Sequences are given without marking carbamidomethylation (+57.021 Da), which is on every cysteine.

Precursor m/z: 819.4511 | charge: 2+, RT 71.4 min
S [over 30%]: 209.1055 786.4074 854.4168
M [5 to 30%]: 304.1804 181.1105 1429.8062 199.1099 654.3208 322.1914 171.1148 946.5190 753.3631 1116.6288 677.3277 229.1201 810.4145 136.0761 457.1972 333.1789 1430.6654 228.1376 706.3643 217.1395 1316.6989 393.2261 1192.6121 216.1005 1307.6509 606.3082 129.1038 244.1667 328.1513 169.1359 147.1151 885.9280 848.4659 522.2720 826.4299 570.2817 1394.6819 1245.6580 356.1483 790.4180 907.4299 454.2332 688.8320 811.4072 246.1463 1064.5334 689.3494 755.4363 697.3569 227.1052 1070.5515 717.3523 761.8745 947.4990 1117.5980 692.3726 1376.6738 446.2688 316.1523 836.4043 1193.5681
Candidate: HALAEGLGVIACIGEK
Chance of being right: 99%
Modifications: only the fixed ones | Molecular formula: C71H120N20O22S | Theoretical neutral mass: 1636.8607 Da | Precursor mass error: +16.5 ppm | Explained intensity: 43% | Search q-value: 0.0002 | Observed mass: 1636.888 Da | Cleavage: one end was not made by the enzyme | Order taken from the database: H1-A2, G6-L7, G8-V9, G14-E15
Peak annotations:
129.1038: y1-H2O
147.1151: y1
181.1105: a2
209.1055: b2
228.1376: int GLG
304.1804: b3-H2O
316.1523: y3-NH3
322.1914: b3
333.1789: y3
393.2261: b4
446.2688: y4
522.2720: b5
606.3082: y5
677.3277: y6
692.3726: b7
790.4180: y7
848.4659: b9
946.5190: y9
1116.6288: y11
1192.6121: b12
1245.6580: y12
1316.6989: y13
1429.8062: y14

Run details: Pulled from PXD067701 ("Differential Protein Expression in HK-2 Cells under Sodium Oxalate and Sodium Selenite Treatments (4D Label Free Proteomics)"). Sample source (organism): Homo sapiens. Sample conditions: strain: HK-2; material: cells. The digestion used trypsin. The spectra come from Q Exactive, and fragmentation was by HCD.